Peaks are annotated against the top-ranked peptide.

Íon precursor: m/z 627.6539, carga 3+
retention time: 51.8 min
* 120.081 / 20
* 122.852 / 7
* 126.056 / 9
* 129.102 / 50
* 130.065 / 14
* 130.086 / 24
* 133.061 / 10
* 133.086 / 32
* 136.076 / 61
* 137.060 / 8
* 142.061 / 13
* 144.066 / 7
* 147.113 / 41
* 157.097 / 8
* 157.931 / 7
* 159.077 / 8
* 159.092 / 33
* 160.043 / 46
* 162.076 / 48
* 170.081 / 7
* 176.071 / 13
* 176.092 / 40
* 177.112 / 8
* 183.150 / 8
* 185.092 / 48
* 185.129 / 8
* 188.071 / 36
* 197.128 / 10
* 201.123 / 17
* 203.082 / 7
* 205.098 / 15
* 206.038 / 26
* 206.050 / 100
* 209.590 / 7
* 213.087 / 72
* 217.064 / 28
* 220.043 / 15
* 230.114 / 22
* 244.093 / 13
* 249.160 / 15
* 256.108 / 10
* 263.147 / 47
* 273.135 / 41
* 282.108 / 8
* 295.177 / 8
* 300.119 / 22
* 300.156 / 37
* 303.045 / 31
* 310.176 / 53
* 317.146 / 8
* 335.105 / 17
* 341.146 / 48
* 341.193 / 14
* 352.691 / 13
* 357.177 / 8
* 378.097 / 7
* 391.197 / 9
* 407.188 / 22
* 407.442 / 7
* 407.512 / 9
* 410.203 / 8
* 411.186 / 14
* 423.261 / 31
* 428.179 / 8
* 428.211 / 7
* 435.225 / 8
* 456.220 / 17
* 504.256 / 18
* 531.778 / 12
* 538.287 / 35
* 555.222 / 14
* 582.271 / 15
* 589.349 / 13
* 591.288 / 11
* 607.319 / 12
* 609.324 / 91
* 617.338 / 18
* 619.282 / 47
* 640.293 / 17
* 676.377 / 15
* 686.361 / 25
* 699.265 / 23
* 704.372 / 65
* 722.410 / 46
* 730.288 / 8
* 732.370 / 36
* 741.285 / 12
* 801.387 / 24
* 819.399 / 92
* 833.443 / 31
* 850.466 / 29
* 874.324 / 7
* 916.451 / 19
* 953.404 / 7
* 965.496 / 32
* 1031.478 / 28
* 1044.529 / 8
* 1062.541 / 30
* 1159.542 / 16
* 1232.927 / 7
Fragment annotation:
ion	m/z
b7	819.399
y5	609.324
b2	213.087
a6	704.372
imm Y	136.076
y2	310.176
y1-18	129.102
a2	185.092
internal PDQ	341.146
b5	619.282
y6	722.410
y1	147.113
internal LAD	300.156
b6	732.370
y4	538.287
y8	965.496
y3	423.261
y7-17	833.443
y9	1062.541
y7	850.466
b9	1031.478
y1-17	130.086
b7-18	801.387
b3	300.119
b8	916.451
internal PSRYI	617.338
internal PSRY	504.256
b4	456.220
internal IS	201.123
internal PDQLAD	640.293
b10	1159.542
internal PSR	341.193
internal DQ	244.093
y9^2+	531.778
a5	591.288
internal DQL	357.177
y9-18	1044.529
b7^2+	410.203
internal SPDQ	428.179
internal LA	185.129
b3-18	282.108
internal DQLA	428.211
Putative IDs:
* DPSRYISPDQLADLYK - near certain
Chemical formula: C84H129N21O28; Intensity explained: 56%; Bonds covered: 14 of 15; Precursor neutral mass: 1879.940 Da

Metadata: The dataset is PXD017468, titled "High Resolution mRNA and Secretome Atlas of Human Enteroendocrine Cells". The biological material was derived from Homo sapiens. Sample conditions: material: organoid conditioned medium; treatment: forskolin; dose: 10 µM; time: 24 h secretion after 5 days differentiation; extract: 10 kDa filtrate, endogenous peptides. Proteins were subjected to digestion with trypsin. Recorded with HCD fragmentation (instrument: Q Exactive HF).